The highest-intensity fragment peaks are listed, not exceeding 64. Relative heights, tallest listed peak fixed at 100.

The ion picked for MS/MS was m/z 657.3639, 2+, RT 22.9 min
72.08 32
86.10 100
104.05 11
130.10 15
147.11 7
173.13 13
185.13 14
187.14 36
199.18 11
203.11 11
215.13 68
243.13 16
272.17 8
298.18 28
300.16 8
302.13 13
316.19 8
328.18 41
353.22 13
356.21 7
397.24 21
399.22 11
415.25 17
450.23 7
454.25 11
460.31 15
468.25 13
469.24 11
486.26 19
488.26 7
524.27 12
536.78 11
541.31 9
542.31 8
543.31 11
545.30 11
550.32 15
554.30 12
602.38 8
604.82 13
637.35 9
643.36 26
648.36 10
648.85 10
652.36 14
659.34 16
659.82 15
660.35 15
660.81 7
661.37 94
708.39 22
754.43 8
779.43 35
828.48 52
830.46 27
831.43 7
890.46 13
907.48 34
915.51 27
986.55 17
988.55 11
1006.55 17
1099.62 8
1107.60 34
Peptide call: VDLASPEAASILK (confidence 99%)
Mods: none
Calculated monoisotopic mass: 1312.7238 Da
Share of listed intensity explained: 33%
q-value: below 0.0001
From protein: Carbamoyl phosphate synthase large chain (carB, Q88DU6)
Protein positions: 413-425
Observed mass: 1312.713 Da
Order taken from the database: V1-D2, P6-E7, S10-L12
Peaks accounted for: 147.11: y1 +K; 460.31: y4 +SIL; 602.38: y6 +AA; 828.48: y8 +PE; 915.51: y9 +S; 986.55: y10 +A; 1099.62: y11 +L; 550.32: y11^2; 328.18: b3 +VDL; 399.22: b4 +A; 486.26: b5 +S; 541.31: y11-18^2; 468.25: b5-18; 648.36: precursor-18^2; 648.85: precursor-17^2; 300.16: internal DLA; 72.08: imm(V); 86.10: imm(L/I)

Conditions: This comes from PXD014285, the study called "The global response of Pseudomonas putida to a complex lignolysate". Sample source (organism): Pseudomonas putida KT2440. Recorded for this sample: strain: KT2440; material: cell pellet; time: 10 hours. Proteins were digested with trypsin. Instrument of acquisition: 6550 iFunnel Q-TOF LC/MS.